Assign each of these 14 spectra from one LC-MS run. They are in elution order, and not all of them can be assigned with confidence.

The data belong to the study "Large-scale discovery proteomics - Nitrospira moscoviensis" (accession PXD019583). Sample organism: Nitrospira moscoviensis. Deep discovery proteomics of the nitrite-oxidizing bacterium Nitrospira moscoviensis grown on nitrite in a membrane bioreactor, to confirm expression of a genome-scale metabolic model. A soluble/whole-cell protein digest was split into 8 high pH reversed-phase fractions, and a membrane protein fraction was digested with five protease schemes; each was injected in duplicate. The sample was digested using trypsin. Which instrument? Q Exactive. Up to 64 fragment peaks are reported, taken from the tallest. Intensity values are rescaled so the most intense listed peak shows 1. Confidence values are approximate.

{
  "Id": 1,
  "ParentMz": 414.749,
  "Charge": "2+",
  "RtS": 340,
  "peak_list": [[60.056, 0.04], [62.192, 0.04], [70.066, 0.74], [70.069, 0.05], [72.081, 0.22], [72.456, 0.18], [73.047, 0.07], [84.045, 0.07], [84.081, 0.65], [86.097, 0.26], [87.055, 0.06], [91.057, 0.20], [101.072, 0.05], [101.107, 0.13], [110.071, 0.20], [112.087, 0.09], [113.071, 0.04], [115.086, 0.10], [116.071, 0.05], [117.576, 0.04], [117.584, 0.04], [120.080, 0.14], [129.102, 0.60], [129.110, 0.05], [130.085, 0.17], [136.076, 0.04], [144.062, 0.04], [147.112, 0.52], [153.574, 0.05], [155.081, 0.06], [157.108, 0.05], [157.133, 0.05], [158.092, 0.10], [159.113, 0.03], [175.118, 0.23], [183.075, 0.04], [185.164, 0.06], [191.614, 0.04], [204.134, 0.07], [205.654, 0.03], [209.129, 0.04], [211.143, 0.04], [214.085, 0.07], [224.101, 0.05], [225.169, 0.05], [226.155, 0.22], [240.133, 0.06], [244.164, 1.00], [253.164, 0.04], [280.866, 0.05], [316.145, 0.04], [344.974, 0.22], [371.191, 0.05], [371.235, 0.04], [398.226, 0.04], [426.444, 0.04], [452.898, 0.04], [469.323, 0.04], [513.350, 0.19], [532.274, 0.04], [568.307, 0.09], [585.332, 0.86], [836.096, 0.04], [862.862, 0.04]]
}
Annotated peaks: y1 +K at 147.112; y2 +P at 244.164; b3 +RLT at 371.235; b5 +VD at 585.332; y1-18 at 129.102; y1-17 at 130.085; y2-18 at 226.155; b2-17 at 253.164; b5-17 at 568.307; imm(P) at 70.066; imm(V) at 72.081; imm(K-17) at 84.081; imm(L/I) at 86.097; imm(K) at 101.107; imm(R-17) at 112.087
Possible identities:
#1 RLTVDPK [moderate]

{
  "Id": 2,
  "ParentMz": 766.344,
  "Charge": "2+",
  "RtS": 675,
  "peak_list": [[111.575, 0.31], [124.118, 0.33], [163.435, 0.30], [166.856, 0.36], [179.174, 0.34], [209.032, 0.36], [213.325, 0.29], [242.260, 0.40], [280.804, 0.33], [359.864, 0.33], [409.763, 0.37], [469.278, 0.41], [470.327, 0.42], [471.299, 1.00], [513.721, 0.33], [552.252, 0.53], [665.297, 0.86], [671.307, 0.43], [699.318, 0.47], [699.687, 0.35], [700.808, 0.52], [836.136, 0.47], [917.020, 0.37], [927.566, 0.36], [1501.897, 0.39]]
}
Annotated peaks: no ion series assigned
Possible identities: unknown

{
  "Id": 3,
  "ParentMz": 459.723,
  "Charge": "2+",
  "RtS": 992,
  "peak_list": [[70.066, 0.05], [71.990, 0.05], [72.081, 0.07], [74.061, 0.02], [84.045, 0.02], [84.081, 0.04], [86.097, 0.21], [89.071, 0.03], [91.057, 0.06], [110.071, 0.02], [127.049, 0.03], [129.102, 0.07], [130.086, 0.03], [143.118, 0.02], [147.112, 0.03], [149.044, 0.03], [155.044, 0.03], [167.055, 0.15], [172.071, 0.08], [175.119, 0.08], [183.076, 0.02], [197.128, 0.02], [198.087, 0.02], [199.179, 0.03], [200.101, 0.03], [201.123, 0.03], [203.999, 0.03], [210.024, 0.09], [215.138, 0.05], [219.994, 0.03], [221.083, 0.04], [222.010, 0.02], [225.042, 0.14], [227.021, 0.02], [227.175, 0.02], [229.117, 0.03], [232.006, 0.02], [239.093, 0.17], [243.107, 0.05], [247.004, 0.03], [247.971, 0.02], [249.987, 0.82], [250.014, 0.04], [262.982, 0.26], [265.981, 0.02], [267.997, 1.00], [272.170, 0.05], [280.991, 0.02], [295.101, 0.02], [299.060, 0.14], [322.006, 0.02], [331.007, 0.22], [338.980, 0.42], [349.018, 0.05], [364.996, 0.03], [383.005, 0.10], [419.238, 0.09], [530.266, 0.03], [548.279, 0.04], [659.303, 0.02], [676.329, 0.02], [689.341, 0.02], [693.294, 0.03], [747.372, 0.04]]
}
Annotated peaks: y1 +R at 175.119; y3 +PF at 419.238; y4 +E at 548.279; y6 +AQ at 747.372; b2 +GN at 172.071; b3 +A at 243.107; y4-18 at 530.266; b2-17 at 155.044; imm(P) at 70.066; imm(E-18) at 84.045
Possible identities:
#1 GNAQEPFR [strong]
Protein match: Phenylalanine--tRNA ligase alpha subunit (pheS, A0A0K2G826)

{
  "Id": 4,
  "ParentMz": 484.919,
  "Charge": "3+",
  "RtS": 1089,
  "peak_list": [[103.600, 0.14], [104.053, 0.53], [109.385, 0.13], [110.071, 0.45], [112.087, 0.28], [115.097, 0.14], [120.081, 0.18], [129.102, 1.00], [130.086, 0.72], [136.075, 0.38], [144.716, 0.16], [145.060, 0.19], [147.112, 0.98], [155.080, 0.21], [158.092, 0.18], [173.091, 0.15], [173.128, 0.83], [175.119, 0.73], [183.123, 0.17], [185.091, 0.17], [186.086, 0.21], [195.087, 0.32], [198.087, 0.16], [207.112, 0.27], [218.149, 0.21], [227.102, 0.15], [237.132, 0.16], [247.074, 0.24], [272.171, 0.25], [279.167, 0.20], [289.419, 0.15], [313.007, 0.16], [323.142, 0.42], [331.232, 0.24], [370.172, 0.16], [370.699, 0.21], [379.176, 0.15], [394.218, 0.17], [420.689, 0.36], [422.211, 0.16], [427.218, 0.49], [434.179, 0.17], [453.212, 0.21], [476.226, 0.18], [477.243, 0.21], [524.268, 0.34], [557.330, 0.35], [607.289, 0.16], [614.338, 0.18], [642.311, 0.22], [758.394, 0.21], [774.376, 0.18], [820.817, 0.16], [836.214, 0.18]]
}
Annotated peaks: y1 +K at 147.112; y3 +AL at 331.232; y5 +PE at 557.330; y5^2 at 279.167; y6 +G at 614.338; y8 +GS at 758.394; b2 +GH at 195.087; b3 +Q at 323.142; b4 +V at 422.211; y1-18 at 129.102; y1-17 at 130.086; y8-18^2 at 370.699; b6-17 at 607.289; a4 at 394.218; imm(H) at 110.071
Possible identities:
#1 GHQVTTAGSGPEALK [very strong]
Protein match: Transcriptional regulatory protein ZraR (zraR, A0A0K2GHG5)

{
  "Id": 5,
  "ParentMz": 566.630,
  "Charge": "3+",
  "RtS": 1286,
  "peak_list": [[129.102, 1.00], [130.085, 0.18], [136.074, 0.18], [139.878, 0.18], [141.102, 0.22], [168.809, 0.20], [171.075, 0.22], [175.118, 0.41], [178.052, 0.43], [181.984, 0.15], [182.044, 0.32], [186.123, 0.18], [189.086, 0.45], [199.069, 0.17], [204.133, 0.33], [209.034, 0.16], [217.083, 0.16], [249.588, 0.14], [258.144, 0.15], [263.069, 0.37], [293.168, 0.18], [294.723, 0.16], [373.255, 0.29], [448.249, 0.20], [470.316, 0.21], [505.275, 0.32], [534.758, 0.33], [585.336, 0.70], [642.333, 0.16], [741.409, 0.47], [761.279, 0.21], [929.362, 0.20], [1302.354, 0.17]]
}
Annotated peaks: y1 +R at 175.118; y3 +VV at 373.255; y5 +PD at 585.336; y5^2 at 293.168; y13^2 at 741.409; b2 +SE at 217.083; b2-18 at 199.069; a2 at 189.086
Possible identities:
#1 SEGETREPVKPDVVR [strong]
Protein match: Uncharacterized protein (NITMOv2_2520, A0A0K2GDB6)

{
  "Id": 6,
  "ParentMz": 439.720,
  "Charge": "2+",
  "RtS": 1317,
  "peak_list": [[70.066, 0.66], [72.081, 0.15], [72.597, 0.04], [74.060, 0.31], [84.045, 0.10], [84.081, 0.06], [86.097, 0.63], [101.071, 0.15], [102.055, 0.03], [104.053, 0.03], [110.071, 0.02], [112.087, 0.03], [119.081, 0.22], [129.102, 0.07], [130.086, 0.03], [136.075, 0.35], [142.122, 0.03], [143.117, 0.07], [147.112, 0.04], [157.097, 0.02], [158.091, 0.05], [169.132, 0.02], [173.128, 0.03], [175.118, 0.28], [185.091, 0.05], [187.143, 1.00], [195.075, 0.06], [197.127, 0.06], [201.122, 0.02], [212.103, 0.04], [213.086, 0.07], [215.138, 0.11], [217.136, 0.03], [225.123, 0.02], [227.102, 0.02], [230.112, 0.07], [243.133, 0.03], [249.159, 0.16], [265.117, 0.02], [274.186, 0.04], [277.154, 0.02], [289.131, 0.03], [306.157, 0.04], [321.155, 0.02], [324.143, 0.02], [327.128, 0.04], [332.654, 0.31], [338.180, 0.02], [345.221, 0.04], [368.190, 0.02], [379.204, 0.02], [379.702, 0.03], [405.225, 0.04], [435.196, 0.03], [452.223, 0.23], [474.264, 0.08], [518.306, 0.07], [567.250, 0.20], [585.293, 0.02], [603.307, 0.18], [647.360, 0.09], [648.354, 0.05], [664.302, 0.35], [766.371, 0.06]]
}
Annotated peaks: y1 +R at 175.118; y2 +Y at 338.180; y3 +N at 452.223; y4 +D at 567.250; y5 +P at 664.302; y5^2 at 332.654; b2 +TL at 215.138; y1-17 at 158.091; y2-17 at 321.155; y3-17 at 435.196; y5-17^2 at 324.143; b2-18 at 197.127; a1 at 74.060; a2 at 187.143; int PD-28 at 185.091; int PD at 213.086; int PDN at 327.128; imm(P) at 70.066; imm(L/I) at 86.097; imm(R-17) at 112.087; imm(Y) at 136.075
Possible identities:
#1 TLPDNYR [very strong]
Protein match: NADH-quinone oxidoreductase subunit I (nuoI, A0A0K2G8Q5)

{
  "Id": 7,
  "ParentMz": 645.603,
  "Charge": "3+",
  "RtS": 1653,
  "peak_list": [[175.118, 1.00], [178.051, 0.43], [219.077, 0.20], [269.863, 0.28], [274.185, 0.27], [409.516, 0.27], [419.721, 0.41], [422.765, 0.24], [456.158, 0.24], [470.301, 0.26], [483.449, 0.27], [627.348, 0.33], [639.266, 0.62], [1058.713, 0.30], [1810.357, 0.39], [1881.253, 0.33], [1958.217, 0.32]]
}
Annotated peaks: no ion series assigned
Possible identities: unassigned

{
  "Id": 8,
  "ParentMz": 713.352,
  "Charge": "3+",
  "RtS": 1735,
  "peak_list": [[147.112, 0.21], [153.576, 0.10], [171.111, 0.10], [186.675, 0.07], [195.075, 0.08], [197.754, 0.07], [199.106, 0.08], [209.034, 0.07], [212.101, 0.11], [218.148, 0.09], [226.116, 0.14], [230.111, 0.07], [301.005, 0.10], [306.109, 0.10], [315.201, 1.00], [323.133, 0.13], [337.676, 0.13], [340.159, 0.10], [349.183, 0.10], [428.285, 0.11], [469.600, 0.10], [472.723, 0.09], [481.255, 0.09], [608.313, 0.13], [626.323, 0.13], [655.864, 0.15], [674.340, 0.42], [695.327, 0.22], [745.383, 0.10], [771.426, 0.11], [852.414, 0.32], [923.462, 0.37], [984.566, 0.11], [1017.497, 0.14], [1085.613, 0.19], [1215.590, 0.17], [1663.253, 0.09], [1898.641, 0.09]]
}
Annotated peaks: y3 +SSR at 349.183; y6 +PVE at 674.340; y6^2 at 337.676; y7 +A at 745.383; y10 +GNT at 1017.497; y12 +PT at 1215.590; y12^2 at 608.313; b6 at 626.323; b8 +PE at 852.414; b9 +A at 923.462
Possible identities:
#1 RPTSPSPEAPTGNTAPVESSR [strong]
Protein match: Lipoprotein (NITMOv2_3025, A0A0K2GEQ2)
Likely co-fragmented peptide: NPQTGEEIKIPAK (2+, m/z 712.89): y1 at 147.112; b2 at 212.101; y2 at 218.148; y3 at 315.201; b3 at 340.159; y4 at 428.285; y9 at 984.566; y10 at 1085.613

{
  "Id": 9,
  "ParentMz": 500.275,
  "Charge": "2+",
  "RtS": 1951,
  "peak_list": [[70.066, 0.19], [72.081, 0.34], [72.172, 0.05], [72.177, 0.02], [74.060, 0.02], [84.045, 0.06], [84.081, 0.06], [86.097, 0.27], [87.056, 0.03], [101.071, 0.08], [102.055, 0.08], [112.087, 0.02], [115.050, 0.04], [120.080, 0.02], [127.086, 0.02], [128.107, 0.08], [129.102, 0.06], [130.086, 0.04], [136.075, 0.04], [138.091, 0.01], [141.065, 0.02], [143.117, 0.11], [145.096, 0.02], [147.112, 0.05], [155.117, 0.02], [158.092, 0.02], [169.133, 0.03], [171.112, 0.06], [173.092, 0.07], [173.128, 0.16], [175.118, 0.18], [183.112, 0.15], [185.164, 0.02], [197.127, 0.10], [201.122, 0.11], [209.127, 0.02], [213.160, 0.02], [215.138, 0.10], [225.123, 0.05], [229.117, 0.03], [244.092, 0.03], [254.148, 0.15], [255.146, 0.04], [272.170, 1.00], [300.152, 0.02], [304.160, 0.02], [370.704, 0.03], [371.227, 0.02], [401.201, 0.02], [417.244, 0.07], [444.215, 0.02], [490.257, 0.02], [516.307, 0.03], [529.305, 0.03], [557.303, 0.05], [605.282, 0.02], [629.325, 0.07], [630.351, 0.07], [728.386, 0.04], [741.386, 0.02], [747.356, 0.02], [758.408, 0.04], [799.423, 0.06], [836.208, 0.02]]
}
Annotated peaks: y1 +R at 175.118; y2 +P at 272.170; y5 +EID at 629.325; y7 +AV at 799.423; b2 +VT at 201.122; b4 +AV at 371.227; b7 +EID at 728.386; y1-17 at 158.092; y2-17 at 255.146; b2-18 at 183.112; b3-18 at 254.148; a2 at 173.128; int AV-28 at 143.117; int TA-28 at 145.096; int AV at 171.112; int TA at 173.092; int VE at 229.117; int AVE at 300.152; int TAVE at 401.201; imm(P) at 70.066; imm(V) at 72.081; imm(T) at 74.060; imm(E-18) at 84.045; imm(L/I) at 86.097; imm(E) at 102.055; imm(R-17) at 112.087
Possible identities:
#1 VTAVEIDPR [very strong]
Protein match: Ribosomal RNA small subunit methyltransferase A (rsmA, A0A0K2G7J8)

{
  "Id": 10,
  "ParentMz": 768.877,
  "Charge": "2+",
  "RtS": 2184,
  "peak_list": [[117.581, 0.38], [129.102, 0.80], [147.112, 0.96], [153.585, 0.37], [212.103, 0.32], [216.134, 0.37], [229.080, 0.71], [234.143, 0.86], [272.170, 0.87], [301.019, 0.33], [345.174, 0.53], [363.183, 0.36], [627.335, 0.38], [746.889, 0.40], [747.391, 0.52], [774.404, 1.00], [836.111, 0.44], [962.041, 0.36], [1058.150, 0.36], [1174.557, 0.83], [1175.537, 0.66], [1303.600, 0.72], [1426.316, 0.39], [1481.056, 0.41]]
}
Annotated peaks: y1 +K at 147.112; y2 +S at 234.143; y3 +E at 363.183; b5 at 627.335; b6 +F at 774.404; b10 at 1174.557; b11 +E at 1303.600; y1-18 at 129.102; y2-18 at 216.134; y3-18 at 345.174
Possible identities:
#1 RVLEEFPTSDESK [strong]
Protein match: Putative Tol-Pal system protein YbgF (NITMOv2_3693, A0A0K2GGJ8)

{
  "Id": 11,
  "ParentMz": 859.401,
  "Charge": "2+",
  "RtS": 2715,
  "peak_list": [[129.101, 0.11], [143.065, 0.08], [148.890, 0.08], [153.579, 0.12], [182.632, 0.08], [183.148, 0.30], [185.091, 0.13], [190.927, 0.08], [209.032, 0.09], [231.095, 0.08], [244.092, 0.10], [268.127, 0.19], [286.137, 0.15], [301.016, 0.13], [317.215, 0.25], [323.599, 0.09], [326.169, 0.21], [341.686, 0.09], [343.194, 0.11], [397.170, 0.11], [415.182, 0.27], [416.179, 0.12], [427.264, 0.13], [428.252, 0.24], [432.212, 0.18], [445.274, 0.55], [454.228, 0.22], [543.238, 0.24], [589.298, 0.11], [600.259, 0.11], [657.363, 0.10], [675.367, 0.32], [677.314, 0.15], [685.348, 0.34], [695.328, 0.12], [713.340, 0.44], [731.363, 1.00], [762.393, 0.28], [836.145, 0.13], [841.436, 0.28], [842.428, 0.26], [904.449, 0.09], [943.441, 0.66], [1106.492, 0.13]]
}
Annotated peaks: y7 at 731.363; y9 +PD at 943.441; y10 +Y at 1106.492; y8-17^2 at 415.182; int PID at 326.169; int PIDQ at 454.228
Possible identities:
#1 SAPIDQYPDPTASEAR [weak]

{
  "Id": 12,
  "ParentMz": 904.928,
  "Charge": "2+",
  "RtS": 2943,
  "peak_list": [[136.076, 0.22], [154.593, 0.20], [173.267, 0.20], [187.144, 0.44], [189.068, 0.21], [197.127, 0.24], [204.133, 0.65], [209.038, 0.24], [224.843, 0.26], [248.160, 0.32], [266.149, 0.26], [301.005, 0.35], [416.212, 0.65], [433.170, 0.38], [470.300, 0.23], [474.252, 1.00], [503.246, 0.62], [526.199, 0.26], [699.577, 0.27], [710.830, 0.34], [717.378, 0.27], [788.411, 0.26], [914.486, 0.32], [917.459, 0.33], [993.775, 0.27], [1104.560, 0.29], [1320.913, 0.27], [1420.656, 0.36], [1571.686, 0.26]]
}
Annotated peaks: y2 +GK at 204.133; y4 +PD at 416.212; y5 +S at 503.246; y7 +TI at 717.378; y8 +A at 788.411; y9 +E at 917.459; y14 at 1420.656; y14^2 at 710.830; b2-18 at 197.127; a2 at 187.144; int PGYD at 433.170; imm(Y) at 136.076
Possible identities:
#1 LTSSPGYDAEATISPDGK [strong]
Protein match: TolB protein (NITMOv2_4438, A0A0K2GJK9)

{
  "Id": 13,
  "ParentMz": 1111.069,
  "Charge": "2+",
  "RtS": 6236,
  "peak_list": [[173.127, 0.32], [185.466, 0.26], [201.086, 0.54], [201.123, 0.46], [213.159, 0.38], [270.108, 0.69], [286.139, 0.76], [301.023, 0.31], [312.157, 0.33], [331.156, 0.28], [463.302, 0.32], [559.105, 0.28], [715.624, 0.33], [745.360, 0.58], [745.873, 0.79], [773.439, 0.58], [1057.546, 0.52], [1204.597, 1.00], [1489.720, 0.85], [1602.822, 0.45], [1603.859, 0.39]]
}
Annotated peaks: b2 +IV at 213.159; b4 +IH at 463.302; b6 +YF at 773.439; b10 at 1204.597; b13 +LDG at 1489.720; b13^2 at 745.360; b14 +L at 1602.822; y2-18 at 201.123; b9-18 at 1057.546; int AE at 201.086; int LDG at 286.139
Possible identities:
#1 IVIHYFSSQELDGLAESLLS [strong]
Protein match: Chromosomal partitioning protein ParB (parB, A0A0K2G720)

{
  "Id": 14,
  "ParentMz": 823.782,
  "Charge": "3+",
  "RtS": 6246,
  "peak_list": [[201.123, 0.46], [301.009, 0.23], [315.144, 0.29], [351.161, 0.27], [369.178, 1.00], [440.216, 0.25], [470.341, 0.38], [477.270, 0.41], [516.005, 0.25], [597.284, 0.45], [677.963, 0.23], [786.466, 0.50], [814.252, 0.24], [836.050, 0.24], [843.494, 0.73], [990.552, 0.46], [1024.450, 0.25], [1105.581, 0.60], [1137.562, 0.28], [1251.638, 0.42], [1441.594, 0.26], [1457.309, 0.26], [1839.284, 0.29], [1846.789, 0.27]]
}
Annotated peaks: y5 at 477.270; y8 +PLV at 786.466; y9 +G at 843.494; y10 +F at 990.552; y11 +D at 1105.581; b3 +AWG at 315.144; y2-17 at 201.123; int PGVDID at 597.284
Possible identities:
#1 AWGISIIAAPGVDIDFGPLVATSAK [strong]
Protein match: DUF3047 domain-containing protein (NITMOv2_3649, A0A0K2GGH3)